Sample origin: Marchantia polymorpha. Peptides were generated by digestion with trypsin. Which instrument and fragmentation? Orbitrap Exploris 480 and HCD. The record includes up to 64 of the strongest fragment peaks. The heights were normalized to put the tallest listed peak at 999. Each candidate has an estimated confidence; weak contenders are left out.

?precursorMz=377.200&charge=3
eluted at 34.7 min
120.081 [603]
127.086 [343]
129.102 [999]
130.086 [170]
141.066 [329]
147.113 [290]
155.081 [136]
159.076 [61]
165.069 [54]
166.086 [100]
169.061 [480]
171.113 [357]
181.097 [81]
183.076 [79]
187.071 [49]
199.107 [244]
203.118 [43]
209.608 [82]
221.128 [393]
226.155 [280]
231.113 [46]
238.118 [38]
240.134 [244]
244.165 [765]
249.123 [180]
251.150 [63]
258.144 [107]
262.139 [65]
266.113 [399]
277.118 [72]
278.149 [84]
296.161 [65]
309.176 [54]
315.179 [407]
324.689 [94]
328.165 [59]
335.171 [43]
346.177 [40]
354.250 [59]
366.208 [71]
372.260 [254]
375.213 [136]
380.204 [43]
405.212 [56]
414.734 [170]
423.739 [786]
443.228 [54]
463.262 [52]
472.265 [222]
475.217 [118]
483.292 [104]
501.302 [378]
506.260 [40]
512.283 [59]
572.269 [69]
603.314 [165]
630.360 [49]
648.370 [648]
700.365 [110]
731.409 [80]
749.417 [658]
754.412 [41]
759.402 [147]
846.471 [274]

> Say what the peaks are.
147.113 [y1], 244.165 [y2], 372.260 [y3], 501.302 [y4], 648.370 [y5], 324.689 [y5++], 749.417 [y6], 375.213 [y6++], 846.471 [y7], 423.739 [y7++], 472.265 [y8++], 315.179 [y8+++], 187.071 [b2], 129.102 [y1-H2O], 130.086 [y1-NH3], 226.155 [y2-H2O], 354.250 [y3-H2O], 483.292 [y4-H2O], 630.360 [y5-H2O], 731.409 [y6-H2O], 366.208 [y6-H2O++], 414.734 [y7-H2O++], 463.262 [y8-H2O++], 169.061 [b2-H2O], 266.113 [b3-H2O], 159.076 [a2], 127.086 [int. GP-CO], 155.081 [int. GP], 171.113 [int. PT-CO], 181.097 [int. PT-H2O], 199.107 [int. PT], 221.128 [int. TF-CO], 231.113 [int. TF-H2O], 240.134 [int. EK-H2O], 249.123 [int. TF], 258.144 [int. EK], 277.118 [int. FE], 278.149 [int. PPT-H2O], 296.161 [int. PPT], 328.165 [int. PTF-H2O], 346.177 [int. PTF], 405.212 [int. FEK], 443.228 [int. PPTF], 475.217 [int. PTFE], 506.260 [int. TFEK], 572.269 [int. PPTFE], 603.314 [int. PTFEK], 700.365 [int. PPTFEK], 120.081 [immonium F]

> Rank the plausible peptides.
EGPPTFEKPK
ID confidence: almost certain